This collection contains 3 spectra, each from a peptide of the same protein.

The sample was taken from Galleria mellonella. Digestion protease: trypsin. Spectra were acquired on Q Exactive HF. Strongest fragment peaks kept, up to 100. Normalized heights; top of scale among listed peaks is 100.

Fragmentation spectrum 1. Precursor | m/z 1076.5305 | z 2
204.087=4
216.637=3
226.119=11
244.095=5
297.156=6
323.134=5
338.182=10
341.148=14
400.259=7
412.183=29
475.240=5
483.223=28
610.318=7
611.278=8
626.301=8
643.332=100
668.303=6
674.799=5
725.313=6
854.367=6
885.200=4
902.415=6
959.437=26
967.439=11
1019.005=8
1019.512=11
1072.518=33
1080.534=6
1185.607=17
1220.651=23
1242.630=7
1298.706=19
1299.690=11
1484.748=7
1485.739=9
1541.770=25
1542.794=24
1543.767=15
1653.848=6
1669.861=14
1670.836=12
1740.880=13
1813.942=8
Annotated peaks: 226.119 internal-PQ | 244.095 internal-GGE | 297.156 internal-PQA | 323.134 b3-H2O | 338.182 y2 | 341.148 b3 | 412.183 b4 | 475.240 y3 | 483.223 b5 | 611.278 b6 | 626.301 y5-NH3 | 643.332 y5 | 668.303 b7 | 725.313 b8 | 854.367 b9 | 902.415 y8 | 959.437 y9 | 967.439 b10 | 1019.005 y20(2+) | 1019.512 y20(2+) M+1 | 1072.518 y10 | 1080.534 b11 | 1185.607 y11 | 1298.706 y12 | 1484.748 y14 | 1485.739 y14 M+1 | 1541.770 y15 | 1740.880 y17
Peptide candidates:
- DPQAAQGGEIILGGSDPAHYR, 99%

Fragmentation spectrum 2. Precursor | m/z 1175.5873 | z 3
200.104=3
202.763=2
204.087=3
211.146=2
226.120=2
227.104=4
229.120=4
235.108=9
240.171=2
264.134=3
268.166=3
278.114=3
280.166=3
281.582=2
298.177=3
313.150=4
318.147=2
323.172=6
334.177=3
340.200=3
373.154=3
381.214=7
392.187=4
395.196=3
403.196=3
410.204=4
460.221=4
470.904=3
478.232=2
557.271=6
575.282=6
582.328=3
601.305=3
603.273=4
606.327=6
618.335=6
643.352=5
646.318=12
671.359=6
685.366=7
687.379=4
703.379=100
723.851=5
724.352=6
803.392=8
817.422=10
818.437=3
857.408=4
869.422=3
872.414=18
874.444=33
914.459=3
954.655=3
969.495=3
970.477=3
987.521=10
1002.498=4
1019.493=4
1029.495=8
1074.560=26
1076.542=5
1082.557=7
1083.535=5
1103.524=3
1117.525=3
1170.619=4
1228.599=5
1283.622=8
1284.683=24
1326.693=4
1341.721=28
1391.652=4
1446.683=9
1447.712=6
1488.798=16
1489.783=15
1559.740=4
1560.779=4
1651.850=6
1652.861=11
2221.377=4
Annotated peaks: 200.104 internal-AQ | 211.146 internal-PL | 226.120 internal-PQ | 227.104 internal-PE | 229.120 internal-LD | 235.108 b2 | 268.166 internal-GPI | 278.114 internal-NY | 280.166 internal-PLS-H2O | 298.177 internal-PLS | 313.150 internal-PQS | 323.172 internal-PPQ | 334.177 b3 | 381.214 y3 | 395.196 internal-PAPE | 403.196 b4-H2O | 410.204 internal-PPQS | 460.221 b5-H2O | 478.232 b5 | 557.271 b6-H2O | 575.282 b6 | 582.328 internal-PISIGN | 606.327 y5 | 646.318 b7 | 671.359 y13(2+) | 685.366 y6-H2O | 703.379 y6 | 817.422 y7 | 857.408 y8-NH3 | 872.414 b9 | 874.444 y8 | 987.521 y9 | 1074.560 y10 | 1082.557 b11 | 1170.619 y11-NH3 | 1283.622 b13 | 1284.683 y12 | 1341.721 y13 | 1446.683 b14 | 1488.798 y14 | 1651.850 y15 | 1652.861 y15 M+1
Peptide candidates:
- YAVSGPAPEPLSNYLDAQYFGPISIGNPPQSFK, 99%

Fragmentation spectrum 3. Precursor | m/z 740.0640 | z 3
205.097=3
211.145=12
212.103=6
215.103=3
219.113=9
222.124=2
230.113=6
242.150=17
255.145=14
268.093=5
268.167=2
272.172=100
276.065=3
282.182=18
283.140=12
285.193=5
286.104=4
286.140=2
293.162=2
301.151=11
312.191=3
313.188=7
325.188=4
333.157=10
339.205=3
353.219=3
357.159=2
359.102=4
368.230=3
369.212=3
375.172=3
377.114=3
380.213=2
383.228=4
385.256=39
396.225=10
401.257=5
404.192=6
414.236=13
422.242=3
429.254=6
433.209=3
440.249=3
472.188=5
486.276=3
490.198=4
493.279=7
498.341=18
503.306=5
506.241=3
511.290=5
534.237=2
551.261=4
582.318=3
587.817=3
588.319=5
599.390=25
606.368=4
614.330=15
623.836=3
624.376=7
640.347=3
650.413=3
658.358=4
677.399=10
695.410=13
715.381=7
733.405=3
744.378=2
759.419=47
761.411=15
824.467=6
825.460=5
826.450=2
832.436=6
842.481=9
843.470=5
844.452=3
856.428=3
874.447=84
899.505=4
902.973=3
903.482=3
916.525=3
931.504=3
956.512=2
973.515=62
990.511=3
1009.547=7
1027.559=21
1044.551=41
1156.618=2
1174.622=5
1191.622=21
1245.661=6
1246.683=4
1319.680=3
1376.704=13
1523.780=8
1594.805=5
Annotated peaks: 205.097 internal-FG | 211.145 internal-PL | 212.103 internal-GAT-H2O | 215.103 internal-VD | 219.113 internal-AF | 230.113 internal-GAT | 242.150 b3 | 255.145 y2-NH3 | 272.172 y2 | 276.065 internal-DC(cam) | 282.182 internal-PLA | 285.193 a4 | 286.140 internal-AVD | 312.191 internal-TPL | 313.188 b4 | 333.157 internal-FGQ | 357.159 internal-C(cam)TL-H2O | 359.102 internal-DC(cam)T-H2O | 368.230 y3-NH3 | 375.172 internal-C(cam)TL | 377.114 internal-DC(cam)T | 380.213 y6(2+) | 383.228 internal-ATPL | 385.256 y3 | 396.225 b5-H2O | 404.192 internal-AFGQ | 414.236 b5 | 429.254 internal-PLAF | 433.209 internal-FAVD | 486.276 internal-PLAFG | 490.198 internal-DC(cam)TL | 493.279 b6-H2O | 498.341 y4 | 511.290 b6 | 599.390 y5 | 606.368 b7-H2O | 614.330 internal-PLAFGQ | 624.376 b7 | 677.399 b8-H2O | 695.410 b8 | 759.419 y6 | 824.467 b9-H2O | 842.481 b9 | 856.428 y7-H2O | 874.447 y7 | 899.505 b10 | 902.973 y16(2+) | 903.482 y16(2+) M+1 | 973.515 y8 | 1009.547 b11-H2O | 1027.559 b11 | 1044.551 y9 | 1156.618 b12-H2O | 1174.622 b12 | 1191.622 y10 | 1245.661 b13 | 1319.680 y11 | 1376.704 y12 | 1523.780 y13 | 1594.805 y14
Peptide candidates:
- AIGATPLAFGQFAVDC(cam)TLIPR, 99%

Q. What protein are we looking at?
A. Cathepsin D (LOC113509730, A0A6J1WFY8).

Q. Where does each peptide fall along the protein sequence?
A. YAVSGPAPEPLSNYLDAQYFGPISIGNPPQSFK (48-80), DPQAAQGGEIILGGSDPAHYR (211-231), AIGATPLAFGQFAVDCTLIPR (288-308).

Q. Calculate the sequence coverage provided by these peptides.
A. Covered residues: 75/384 (20%).